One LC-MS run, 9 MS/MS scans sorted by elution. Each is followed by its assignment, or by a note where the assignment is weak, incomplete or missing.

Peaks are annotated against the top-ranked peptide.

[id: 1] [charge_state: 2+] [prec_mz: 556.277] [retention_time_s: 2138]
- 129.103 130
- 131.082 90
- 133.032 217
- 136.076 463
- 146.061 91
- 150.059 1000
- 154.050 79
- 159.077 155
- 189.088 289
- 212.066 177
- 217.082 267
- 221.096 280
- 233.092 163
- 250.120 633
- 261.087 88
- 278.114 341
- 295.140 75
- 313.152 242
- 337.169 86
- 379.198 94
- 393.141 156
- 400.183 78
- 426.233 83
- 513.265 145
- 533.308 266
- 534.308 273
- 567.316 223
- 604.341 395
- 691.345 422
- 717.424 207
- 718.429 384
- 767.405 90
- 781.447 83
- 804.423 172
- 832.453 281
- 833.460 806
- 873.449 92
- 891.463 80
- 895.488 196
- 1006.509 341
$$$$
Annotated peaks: 136.076 (imm(Y)) | 150.059 (y1) | 221.096 (y2) | 295.140 (int. PSQ-H2O) | 313.152 (int. PSQ) | 337.169 (b6-H2O++) | 379.198 (b3) | 400.183 (int. SPSQ) | 426.233 (int. PSQI) | 513.265 (int. PSQIS) | 691.345 (b6) | 804.423 (b7) | 873.449 (b8-H2O) | 891.463 (b8)
Peptide candidates:
1. KYSPSQISAM [near certain]
Observed mass: 1110.539 Da; Peptide ends: one end was not made by the enzyme; Stretches of unproven order: K1-S3, P4-Q6

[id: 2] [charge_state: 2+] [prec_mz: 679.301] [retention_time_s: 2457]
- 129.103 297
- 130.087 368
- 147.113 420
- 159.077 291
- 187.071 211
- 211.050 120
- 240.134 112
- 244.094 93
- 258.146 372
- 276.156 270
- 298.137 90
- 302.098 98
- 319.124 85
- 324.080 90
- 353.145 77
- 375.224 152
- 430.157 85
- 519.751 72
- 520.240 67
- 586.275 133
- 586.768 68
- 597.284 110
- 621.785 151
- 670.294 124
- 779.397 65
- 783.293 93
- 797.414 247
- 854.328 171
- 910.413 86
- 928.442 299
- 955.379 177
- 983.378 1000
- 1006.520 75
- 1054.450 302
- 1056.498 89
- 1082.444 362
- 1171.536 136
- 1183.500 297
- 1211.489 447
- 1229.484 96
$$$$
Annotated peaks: 129.103 (y1-H2O) | 130.087 (y1-NH3) | 147.113 (y1) | 159.077 (a2) | 187.071 (b2) | 244.094 (int. DQ) | 258.146 (y2-H2O) | 276.156 (y2) | 302.098 (b3) | 375.224 (y3) | 430.157 (b4) | 519.751 (y9-H2O++) | 520.240 (y9-NH3++) | 586.275 (y10++) | 597.284 (y5) | 621.785 (y11++) | 670.294 (p-H2O++) | 779.397 (y7-H2O) | 797.414 (y7) | 928.442 (y8) | 955.379 (a9) | 983.378 (b9) | 1054.450 (a10) | 1056.498 (y9) | 1082.444 (b10) | 1171.536 (y10) | 1183.500 (a11) | 1211.489 (b11)
Peptide candidates:
1. DADQMSIAEVEK with a sodium ion in place of a proton (+21.982 Da) (unlocalised) [very likely]
Observed mass: 1356.587 Da

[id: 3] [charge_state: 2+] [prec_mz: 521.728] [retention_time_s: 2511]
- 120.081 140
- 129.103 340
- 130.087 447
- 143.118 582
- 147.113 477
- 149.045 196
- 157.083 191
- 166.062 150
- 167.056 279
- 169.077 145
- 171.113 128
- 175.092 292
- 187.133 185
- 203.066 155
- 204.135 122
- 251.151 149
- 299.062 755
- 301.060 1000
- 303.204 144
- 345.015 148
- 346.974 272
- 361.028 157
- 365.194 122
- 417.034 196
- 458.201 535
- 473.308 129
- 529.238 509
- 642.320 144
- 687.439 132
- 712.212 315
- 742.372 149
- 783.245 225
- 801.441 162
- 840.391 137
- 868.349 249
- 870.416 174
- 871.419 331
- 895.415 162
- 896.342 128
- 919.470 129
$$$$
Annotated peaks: 129.103 (y1-H2O) | 130.087 (y1-NH3) | 147.113 (y1) | 203.066 (b2) | 712.212 (b6) | 783.245 (b7) | 840.391 (y7) | 868.349 (a8) | 896.342 (b8)
Peptide candidates:
1. SDEGWDALK + a sodium ion in place of a proton (+21.982 Da) (site open) [very likely]
Observed mass: 1041.441 Da

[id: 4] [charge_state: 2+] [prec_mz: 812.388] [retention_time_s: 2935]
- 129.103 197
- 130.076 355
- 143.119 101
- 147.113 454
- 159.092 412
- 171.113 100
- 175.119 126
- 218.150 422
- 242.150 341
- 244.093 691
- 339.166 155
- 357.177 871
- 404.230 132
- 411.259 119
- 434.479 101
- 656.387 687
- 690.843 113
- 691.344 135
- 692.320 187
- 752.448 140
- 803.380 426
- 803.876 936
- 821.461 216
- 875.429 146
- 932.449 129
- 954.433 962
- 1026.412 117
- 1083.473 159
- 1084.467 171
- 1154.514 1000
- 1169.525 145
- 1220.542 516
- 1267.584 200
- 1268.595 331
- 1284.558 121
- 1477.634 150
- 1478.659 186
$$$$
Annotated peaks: 129.103 (y1-H2O) | 147.113 (y1) | 159.092 (imm(W)) | 218.150 (y2) | 244.093 (b2) | 339.166 (b3-H2O) | 357.177 (b3) | 404.230 (y3) | 690.843 (y13++) | 691.344 (y6) | 692.320 (b6) | 803.380 (p-H2O++) | 803.876 (p-NH3++) | 932.449 (y9) | 1083.473 (y10) | 1084.467 (y10 iso1) | 1154.514 (y11) | 1220.542 (b12) | 1267.584 (y12)
Peptide candidates:
1. QDLIAEPSGASEWAK, carrying a sodium ion in place of a proton (+21.982 Da) at an undetermined site [very likely]
Observed mass: 1622.761 Da

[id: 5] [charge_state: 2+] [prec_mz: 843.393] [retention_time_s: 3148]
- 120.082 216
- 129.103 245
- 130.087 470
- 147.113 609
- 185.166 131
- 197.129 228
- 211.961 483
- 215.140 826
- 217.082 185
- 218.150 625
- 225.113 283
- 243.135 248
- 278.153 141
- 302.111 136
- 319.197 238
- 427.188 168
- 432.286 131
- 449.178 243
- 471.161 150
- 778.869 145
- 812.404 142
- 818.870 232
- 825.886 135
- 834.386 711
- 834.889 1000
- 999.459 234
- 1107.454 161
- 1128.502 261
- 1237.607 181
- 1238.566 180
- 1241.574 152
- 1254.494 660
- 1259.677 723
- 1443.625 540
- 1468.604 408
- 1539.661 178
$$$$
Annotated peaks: 129.103 (y1-H2O) | 130.087 (y1-NH3) | 147.113 (y1) | 215.140 (a2) | 217.082 (int. ES) | 218.150 (y2) | 243.135 (b2) | 319.197 (y3) | 427.188 (b4-H2O) | 432.286 (y4) | 778.869 (y14++) | 834.386 (p-H2O++) | 834.889 (p-NH3++) | 999.459 (y9) | 1107.454 (b10-H2O) | 1128.502 (y10) | 1241.574 (y11) | 1254.494 (b11) | 1443.625 (y13) | 1468.604 (b13) | 1539.661 (b14)
Peptide candidates:
1. ELSDLEEESAELTAK with a sodium ion in place of a proton (+21.982 Da) (unlocalised) [very likely]
Observed mass: 1684.771 Da

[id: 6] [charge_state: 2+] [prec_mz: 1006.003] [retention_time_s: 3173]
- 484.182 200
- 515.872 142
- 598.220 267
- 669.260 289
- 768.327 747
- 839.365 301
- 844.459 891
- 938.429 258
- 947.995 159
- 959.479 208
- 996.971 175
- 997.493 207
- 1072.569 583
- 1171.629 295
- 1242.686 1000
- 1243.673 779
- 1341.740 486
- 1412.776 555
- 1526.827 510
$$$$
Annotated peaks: 484.182 (b5) | 598.220 (b6) | 669.260 (b7) | 768.327 (b8) | 839.365 (b9) | 844.459 (y8) | 938.429 (b10) | 947.995 (y19++) | 959.479 (y9) | 996.971 (p-NH3++) | 1072.569 (y10) | 1171.629 (y11) | 1242.686 (y12) | 1341.740 (y13) | 1412.776 (y14) | 1526.827 (y15)
Peptide candidates:
1. DSGSHNAVAVLDGGEIIAER picked at isotope +1 [very likely]
Observed mass: 2009.991 Da (M+1 peak); Stretches of unproven order: S2-H5, G13-R20

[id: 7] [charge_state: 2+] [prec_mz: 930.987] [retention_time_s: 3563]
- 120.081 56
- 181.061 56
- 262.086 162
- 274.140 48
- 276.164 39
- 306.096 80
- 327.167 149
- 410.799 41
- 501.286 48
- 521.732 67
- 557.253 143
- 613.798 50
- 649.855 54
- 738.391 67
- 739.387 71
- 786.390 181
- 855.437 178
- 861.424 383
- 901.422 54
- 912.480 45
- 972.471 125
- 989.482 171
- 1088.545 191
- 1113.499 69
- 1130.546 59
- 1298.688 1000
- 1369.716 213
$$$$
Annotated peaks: 120.081 (imm(F)) | 274.140 (b3) | 327.167 (b4-H2O) | 861.424 (y8) | 989.482 (y9) | 1088.545 (y10) | 1298.688 (y12) | 1369.716 (y13)
Peptide candidates:
1. SVSAFAPIVQPSTAGWSR [very likely]
Observed mass: 1859.959 Da; Stretches of unproven order: S1-S3, A4-F5, P7-I8, P11-R18

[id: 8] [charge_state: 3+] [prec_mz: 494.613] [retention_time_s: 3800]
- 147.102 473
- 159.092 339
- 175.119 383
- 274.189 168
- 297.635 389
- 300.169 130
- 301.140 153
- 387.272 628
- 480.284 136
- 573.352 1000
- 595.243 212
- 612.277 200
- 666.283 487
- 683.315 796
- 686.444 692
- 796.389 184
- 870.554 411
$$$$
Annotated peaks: 159.092 (imm(W)) | 175.119 (y1) | 274.189 (y2) | 297.635 (b5-H2O++) | 300.169 (int. LW) | 387.272 (y3) | 573.352 (y4) | 595.243 (b5-NH3) | 612.277 (b5) | 666.283 (b6-NH3) | 683.315 (b6) | 686.444 (y5) | 796.389 (b7) | 870.554 (y7)
Peptide candidates:
1. QDRPN(deam)AILWLVR [very likely]
Observed mass: 1480.817 Da; Stretches of unproven order: Q1-N5

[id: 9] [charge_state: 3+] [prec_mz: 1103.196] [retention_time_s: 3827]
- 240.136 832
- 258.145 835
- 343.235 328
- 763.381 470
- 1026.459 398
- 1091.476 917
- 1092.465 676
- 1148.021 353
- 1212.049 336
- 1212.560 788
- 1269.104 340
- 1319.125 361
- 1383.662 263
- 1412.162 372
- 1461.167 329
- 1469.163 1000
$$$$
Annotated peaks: 240.136 (b3-H2O) | 258.145 (b3) | 763.381 (y6) | 1091.476 (y19++) | 1148.021 (y20++) | 1212.049 (y21++) | 1212.560 (y21++ iso1) | 1319.125 (y23++) | 1469.163 (y26++)
Peptide candidates:
1. LSGLN(deam)GQTLQIMAERPDGTMTVDDC(cam)ELVSR [long shot]
2. LSGLNGQ(deam)TLQIMAERPDGTMTVDDC(cam)ELVSR [long shot]
3. LSGLNGQTLQ(deam)IMAERPDGTMTVDDC(cam)ELVSR [long shot]
The doubt is over which residue is modified.
Observed mass: 3306.566 Da

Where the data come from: This one is from Brucella abortus. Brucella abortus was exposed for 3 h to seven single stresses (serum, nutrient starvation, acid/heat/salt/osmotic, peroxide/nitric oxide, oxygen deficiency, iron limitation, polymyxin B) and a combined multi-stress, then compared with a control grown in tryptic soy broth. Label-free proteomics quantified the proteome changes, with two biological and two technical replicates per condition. Sample conditions: strain: 104-M; material: cells. The protein sample was treated with trypsin for digestion. Instrument used: Q Exactive.